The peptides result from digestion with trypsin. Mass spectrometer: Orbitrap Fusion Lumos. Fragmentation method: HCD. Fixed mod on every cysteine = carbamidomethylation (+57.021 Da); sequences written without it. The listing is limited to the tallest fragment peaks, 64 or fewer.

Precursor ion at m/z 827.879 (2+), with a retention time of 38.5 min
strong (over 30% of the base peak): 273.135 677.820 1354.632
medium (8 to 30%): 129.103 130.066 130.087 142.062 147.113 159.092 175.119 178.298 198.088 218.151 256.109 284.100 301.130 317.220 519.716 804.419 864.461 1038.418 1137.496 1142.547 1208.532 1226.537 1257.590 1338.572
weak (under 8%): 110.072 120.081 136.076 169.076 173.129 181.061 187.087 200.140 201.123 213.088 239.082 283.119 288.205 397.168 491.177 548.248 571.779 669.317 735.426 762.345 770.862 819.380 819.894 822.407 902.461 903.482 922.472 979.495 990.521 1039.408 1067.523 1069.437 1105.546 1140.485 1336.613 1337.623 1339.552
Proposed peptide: NWPDYDERFDVAK
How sure: 99%
Could also be: nothing close
Modified residues: none
Chemical formula: C75H103N19O24
Theoretical neutral mass: 1653.7423 Da
Matched intensity: 68%
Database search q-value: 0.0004
Stretches of unproven order: R8-D10
Marked peaks:
120.081 → Imm-F
129.103 → y1-H2O
130.087 → y1-NH3
136.076 → Imm-Y
147.113 → y1
159.092 → Imm-W
200.140 → y2-H2O
201.123 → y2-NH3
213.088 → internal-PD
218.151 → y2
273.135 → a2
283.119 → b2-H2O
284.100 → b2-NH3
301.130 → b2
317.220 → y3
491.177 → internal-PDYD
548.248 → internal-DERF
571.779 → y9^2+
677.820 → y11^2+
735.426 → y6
762.345 → y12-NH3^2+
770.862 → y12^2+
819.380 → precursor-NH3^2+
864.461 → y7
979.495 → y8
1142.547 → y9
1257.590 → y10
1336.613 → y11-H2O
1337.623 → y11-NH3
1354.632 → y11